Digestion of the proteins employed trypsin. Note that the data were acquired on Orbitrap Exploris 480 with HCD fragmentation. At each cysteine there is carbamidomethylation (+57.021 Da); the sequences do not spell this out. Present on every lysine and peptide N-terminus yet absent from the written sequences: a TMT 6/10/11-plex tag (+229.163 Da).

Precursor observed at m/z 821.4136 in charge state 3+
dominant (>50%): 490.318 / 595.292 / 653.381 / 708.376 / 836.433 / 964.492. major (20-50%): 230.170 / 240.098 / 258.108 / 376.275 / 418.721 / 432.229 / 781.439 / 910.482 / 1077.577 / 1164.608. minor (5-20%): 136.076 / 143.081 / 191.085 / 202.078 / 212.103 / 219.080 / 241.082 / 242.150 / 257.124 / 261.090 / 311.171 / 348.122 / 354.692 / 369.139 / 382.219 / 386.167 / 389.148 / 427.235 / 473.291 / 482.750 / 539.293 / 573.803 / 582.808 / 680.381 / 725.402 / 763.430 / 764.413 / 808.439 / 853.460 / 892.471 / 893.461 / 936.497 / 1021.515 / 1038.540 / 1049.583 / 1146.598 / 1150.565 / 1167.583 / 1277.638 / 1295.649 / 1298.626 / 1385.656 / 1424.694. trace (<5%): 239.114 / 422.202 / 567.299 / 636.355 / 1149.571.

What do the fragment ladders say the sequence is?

The 3+ precursor ion, m/z 821.4136, has neutral mass 2461.219 Da.

y ladder, starting at 19.018 for water plus a proton, read from the C-terminus:
y1 376.275: +357.257 = K(+229.16)
y2 490.318: +114.043 = N
y3 653.381: +163.063 = Y
y4 781.439: +128.058 = Q
y5 910.482: +129.043 = E
y6 1038.540: +128.058 = Q
y7 1167.583: +129.043 = E
y8 1298.626: +131.043 = M
y9 1385.656: +87.030 = S
The whole peptide (MH+) lies 1076.57 above the last y ion, matching a gap of unknown composition

b ions in order from the N-terminus, measured from a proton (1.007):
b2 432.229: +431.222 = possibly A + M, or D + S, after taking off the terminal +229.16
b3 595.292: +163.063 = Y
b4 708.376: +113.084 = L/I
b5 836.433: +128.057 = Q
b6 964.492: +128.059 = Q
b7 1077.577: +113.085 = L/I
b8 1164.608: +87.031 = S
b9 1295.649: +131.041 = M
b10 1424.694: +129.045 = E

The steps fix [431.222 Da]YLQQLSMEQEQYNK, where a mass stands for residues that they leave open. I and L are not distinguished.

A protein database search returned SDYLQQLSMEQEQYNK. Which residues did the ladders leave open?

[+229.1629]-SD accounts for the 431.222 gap (calc. 431.222).
Total: 2461.220 Da calculated, 2461.219 Da from the precursor.

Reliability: 0.99
Interpreted peaks: immonium Y (136.076); internal-SM-CO (191.085); internal-SM (219.080); intact tag (230.170); internal-EQ-H2O (240.098); internal-LQ (242.150); internal-QQ (257.124); internal-EQ (258.108); internal-ME (261.090); internal-SME (348.122); y1 (376.275); internal-QEQ (386.167); internal-MEQ (389.148); b2 (432.229); y2-NH3 (473.291); y2 (490.318); a3 (567.299); b3 (595.292); y3-NH3 (636.355); y3 (653.381); a4 (680.381); b4 (708.376); y4-H2O (763.430); y4-NH3 (764.413); y4 (781.439); a5 (808.439); b5 (836.433); y5-H2O (892.471); y5-NH3 (893.461); y5 (910.482); a6 (936.497); b6 (964.492); y6-NH3 (1021.515); y6 (1038.540); a7 (1049.583); b7 (1077.577); b8-H2O (1146.598); y7-H2O (1149.571); y7-NH3 (1150.565); b8 (1164.608); y7 (1167.583); b9-H2O (1277.638); b9 (1295.649); y8 (1298.626); y9 (1385.656); b10 (1424.694)